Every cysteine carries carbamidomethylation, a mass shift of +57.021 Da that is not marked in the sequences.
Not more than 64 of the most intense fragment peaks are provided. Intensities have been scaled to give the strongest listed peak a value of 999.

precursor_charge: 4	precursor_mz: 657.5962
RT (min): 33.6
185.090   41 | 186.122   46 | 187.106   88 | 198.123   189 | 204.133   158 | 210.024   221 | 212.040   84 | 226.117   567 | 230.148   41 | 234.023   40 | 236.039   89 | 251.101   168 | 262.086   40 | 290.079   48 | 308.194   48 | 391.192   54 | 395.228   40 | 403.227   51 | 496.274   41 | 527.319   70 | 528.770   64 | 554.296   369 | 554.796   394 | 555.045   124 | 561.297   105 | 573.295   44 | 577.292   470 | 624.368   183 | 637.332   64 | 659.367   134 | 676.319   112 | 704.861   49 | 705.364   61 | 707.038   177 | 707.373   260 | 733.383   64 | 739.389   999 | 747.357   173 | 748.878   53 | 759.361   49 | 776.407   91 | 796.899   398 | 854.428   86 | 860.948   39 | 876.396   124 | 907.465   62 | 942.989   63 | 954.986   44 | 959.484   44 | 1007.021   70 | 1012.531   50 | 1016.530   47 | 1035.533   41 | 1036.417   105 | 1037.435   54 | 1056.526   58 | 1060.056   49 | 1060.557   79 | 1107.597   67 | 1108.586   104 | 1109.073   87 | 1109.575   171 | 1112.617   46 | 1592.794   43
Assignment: VSPQPPLSTKPSTAEPRPPAGEAQGK
Conf.: high, 90%
Competing matches: n/a
Mods: none
Elemental formula: C114H187N33O38
Theoretical neutral mass: 2626.3715 Da
Mass error: -6.0 ppm
Matched intensity: 55%
Cleavages seen: 11 of 25
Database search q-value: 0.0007
Precursor neutral mass: 2626.356 Da
Order not fixed by the main ion series: V1-S2, P3-Q4, P6-L7, S8-T9, P11-S12, T13-E15, P16-R17, P18-E22, A23-Q24, G25-K26
Assignments: y2-H2O at 186.122, b2 at 187.106, y2 at 204.133, internal-PAG at 226.117, internal-PPL at 308.194, internal-PPLS at 395.228, y4 at 403.227, internal-PPLST at 496.274, internal-PLSTK at 527.319, y11 2+ at 554.296, y11 2+ M+1 at 554.796, internal-PPLSTK at 624.368, y14 2+ at 704.861, y14 2+ M+1 at 705.364, y21 3+ at 707.038, y21 3+ M+1 at 707.373, y22 3+ at 739.389, y16 2+ at 796.899, y9 at 854.428, y17 2+ at 860.948, y19 2+ at 954.986, y21 2+ at 1060.056, y21 2+ M+1 at 1060.557, y22 2+ at 1108.586, y16 at 1592.794

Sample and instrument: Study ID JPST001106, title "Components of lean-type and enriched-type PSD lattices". Experimental condition: organism: Rattus norvegicus. Digestion protease: trypsin. Instrument: Q Exactive (fragmentation by HCD).